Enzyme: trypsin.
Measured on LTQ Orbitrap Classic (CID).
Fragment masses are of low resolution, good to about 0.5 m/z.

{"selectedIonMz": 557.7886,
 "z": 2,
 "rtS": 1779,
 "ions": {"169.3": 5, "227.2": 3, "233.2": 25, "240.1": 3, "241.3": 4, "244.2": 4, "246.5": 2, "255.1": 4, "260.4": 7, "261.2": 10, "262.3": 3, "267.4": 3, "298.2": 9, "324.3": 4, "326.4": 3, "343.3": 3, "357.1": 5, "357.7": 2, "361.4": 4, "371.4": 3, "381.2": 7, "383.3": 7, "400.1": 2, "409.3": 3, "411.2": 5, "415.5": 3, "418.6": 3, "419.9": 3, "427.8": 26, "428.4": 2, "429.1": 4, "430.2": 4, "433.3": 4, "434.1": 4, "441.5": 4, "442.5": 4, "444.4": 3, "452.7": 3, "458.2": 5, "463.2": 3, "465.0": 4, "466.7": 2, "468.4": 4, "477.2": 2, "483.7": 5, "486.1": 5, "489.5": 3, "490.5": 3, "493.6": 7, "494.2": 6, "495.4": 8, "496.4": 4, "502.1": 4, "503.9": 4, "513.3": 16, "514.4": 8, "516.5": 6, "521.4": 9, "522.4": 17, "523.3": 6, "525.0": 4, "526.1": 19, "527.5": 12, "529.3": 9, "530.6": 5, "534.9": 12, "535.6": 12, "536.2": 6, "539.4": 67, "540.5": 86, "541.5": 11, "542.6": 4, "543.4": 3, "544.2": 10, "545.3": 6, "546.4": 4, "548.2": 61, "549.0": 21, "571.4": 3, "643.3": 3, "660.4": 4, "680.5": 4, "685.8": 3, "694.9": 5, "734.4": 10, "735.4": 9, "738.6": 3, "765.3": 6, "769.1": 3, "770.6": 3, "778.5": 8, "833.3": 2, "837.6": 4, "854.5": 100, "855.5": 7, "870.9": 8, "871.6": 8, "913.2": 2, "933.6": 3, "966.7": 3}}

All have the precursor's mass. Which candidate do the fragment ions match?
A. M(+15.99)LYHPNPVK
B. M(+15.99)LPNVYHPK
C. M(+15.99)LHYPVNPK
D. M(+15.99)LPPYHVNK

Chosen: B (M(+15.99)LPNVYHPK). Matched fragment ions of the b and y series: 5 for A, 11 for B, 6 for C and 5 for D.

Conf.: probable
Identified fragments: a_2 (233.2); y_2 (244.2); b_2 (261.2); y_3 (381.2); y_4 (544.2); b_5 (571.4); y_5 (643.3); b_6 (734.4); y_7 (854.5); y_7 iso1 (855.5); b_7 (871.6)